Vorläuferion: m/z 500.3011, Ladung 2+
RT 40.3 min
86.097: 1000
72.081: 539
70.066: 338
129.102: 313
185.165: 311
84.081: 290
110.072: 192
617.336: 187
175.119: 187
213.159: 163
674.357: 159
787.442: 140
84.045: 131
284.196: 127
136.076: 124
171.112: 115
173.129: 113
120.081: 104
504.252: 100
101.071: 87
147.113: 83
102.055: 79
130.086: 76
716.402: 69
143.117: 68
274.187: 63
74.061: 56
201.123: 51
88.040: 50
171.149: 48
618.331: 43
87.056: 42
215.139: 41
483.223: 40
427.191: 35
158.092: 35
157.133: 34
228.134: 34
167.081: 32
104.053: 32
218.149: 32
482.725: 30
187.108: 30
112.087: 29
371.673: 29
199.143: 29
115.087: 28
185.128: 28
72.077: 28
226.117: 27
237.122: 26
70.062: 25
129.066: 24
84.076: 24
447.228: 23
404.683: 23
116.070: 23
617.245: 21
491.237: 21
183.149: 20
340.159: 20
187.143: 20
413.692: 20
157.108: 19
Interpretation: VALVLGSGGAR [strong]
Mods: none
Molecular formula: C43H78N14O13
Calculated mass: 998.5873 Da
Precursor error: +0.4 ppm
Intensity explained: 39%
Backbone bonds with an ion: 6 of 10
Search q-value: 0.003
Neutral mass: 998.588 Da
Peaks accounted for: 72.081 = imm. V | 86.097 = imm. L/I | 112.087 = imm. R-NH3 | 143.117 = a2 | 157.108 = y1-H2O | 158.092 = y1-NH3 | 171.112 = b2 | 175.119 = y1 | 284.196 = b3 | 447.228 = y5 | 504.252 = y6 | 617.336 = y7 | 716.402 = y8

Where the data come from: The peptides result from digestion with trypsin. Data were collected with HCD fragmentation on Q Exactive.